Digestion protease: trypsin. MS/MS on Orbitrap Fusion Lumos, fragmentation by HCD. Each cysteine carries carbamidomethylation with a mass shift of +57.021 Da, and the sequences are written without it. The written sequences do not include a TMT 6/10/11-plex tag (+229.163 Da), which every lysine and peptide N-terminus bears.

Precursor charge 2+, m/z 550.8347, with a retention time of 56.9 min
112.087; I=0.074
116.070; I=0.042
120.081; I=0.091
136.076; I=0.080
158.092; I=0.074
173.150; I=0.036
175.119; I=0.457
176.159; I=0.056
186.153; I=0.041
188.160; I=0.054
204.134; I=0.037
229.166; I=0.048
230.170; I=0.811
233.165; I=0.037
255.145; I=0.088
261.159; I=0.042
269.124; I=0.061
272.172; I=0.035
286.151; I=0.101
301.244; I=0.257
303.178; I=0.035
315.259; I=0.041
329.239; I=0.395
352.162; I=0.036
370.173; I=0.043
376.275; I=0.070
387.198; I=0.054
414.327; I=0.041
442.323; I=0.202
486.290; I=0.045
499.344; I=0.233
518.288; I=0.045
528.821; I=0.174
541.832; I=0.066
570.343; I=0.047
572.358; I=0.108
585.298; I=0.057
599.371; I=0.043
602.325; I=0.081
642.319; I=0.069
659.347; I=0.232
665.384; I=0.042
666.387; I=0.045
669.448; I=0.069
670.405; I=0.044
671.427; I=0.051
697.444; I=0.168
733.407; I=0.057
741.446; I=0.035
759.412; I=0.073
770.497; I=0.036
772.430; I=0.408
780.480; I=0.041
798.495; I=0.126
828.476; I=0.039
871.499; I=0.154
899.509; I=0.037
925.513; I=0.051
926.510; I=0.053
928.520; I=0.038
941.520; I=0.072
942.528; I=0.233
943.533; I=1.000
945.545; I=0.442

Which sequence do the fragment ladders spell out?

With a charge of 2+, the precursor at m/z 550.8347 amounts to 1099.655 Da as a neutral molecule.

In the y series, reading runs from the C-terminus and begins at water plus a proton (19.018):
y1 175.119: +156.101 = R
y2 303.178: +128.059 = Q
y 602.325: +299.147 = a gap that could be L/I + W
y 659.347: +57.022 = G
y 772.430: +113.083 = L/I
Beyond the last y ion, up to the whole peptide (MH+): 328.23 = V with the terminal +229.16

b ions in order from the N-terminus, measured from a proton (1.007):
b1 329.239: +328.232 = V with the terminal +229.16
b2 442.323: +113.084 = L/I
b3 499.344: +57.021 = G
b5 697.444: +198.100 = a gap that could be P + T
b6 798.495: +101.051 = T
MH+ - H2O - last b ion: 284.16 = a gap that could be Q + R

The steps fix VLG<gap 198.100>TQR, where a mass stands for residues that they leave open. L stands for leucine or isoleucine, which have the same mass.

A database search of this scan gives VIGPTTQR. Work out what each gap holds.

198.100 Da is PT, whose residues add up to 198.100.
Whole peptide: calculated 1099.655 Da, measured 1099.655.

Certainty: 0.99
Assigned peaks: 175.119 y1, 303.178 y2, 602.325 y5, 659.347 y6, 772.430 y7, 329.239 b1, 442.323 b2, 499.344 b3, 697.444 b5, 798.495 b6, 158.092 y1-17, 286.151 y2-17, 387.198 y3-17, 585.298 y5-17, 642.319 y6-17, 780.480 b6-18, 301.244 a1, 414.327 a2, 669.448 a5, 770.497 a6, 541.832 precursor-18^2+, 112.087 imm R-17, 230.170 tag ion